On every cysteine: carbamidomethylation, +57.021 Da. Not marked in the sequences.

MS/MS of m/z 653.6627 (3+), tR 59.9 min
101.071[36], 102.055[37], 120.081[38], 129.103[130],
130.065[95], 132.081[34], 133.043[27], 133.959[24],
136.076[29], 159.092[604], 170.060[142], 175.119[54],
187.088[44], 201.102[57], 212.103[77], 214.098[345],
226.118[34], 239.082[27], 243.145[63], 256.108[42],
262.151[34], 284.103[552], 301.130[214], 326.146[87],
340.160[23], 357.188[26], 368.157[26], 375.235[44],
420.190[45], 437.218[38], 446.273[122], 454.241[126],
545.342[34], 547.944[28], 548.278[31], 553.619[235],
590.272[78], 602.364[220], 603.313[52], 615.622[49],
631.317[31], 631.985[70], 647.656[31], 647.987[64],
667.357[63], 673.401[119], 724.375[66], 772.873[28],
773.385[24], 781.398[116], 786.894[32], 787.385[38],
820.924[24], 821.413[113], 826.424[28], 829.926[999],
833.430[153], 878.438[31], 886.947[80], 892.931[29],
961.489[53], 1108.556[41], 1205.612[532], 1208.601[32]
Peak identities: y1 +R (175.12), y2 +S (262.15), y3 +L (375.24), y4 +A (446.27), y5 +V (545.34), y6 +G (602.36), y7 +A (673.40), y8 +C (833.43), y9 +Q (961.49), y10 +F (1108.56), y11 +P (1205.61), y11(2+) (603.31), y12(2+) +K (667.36), y13(2+) +N (724.38), y14(2+) +N (781.40), y15(2+) +P (829.93), y15(3+) (553.62), y16(2+) +N (886.95), b2 +WN (301.13), b16(2+) (892.93), y15-H2O(2+) (820.92), y15-NH3(2+) (821.41), y16-NH3(2+) (878.44), b2-NH3 (284.10), precursor-H2O(3+) (647.66), precursor-NH3(3+) (647.99), int NP (212.10), int NK (243.15), int NPN (326.15), int NNK (357.19), int PNNK (454.24), immonium Q (101.07), immonium F (120.08), immonium C(cam) (133.04), immonium W (159.09)
Hits:
  WNPNNKPFQCAGVALSR | secure, 99%
Neutral mass: 1957.966 Da

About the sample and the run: Recorded for this sample: material: tempeh; extract: SDS lysate, S-Trap tryptic peptides. Protease: trypsin. Fragmentation was carried out by HCD, with Orbitrap Exploris 480 as the instrument.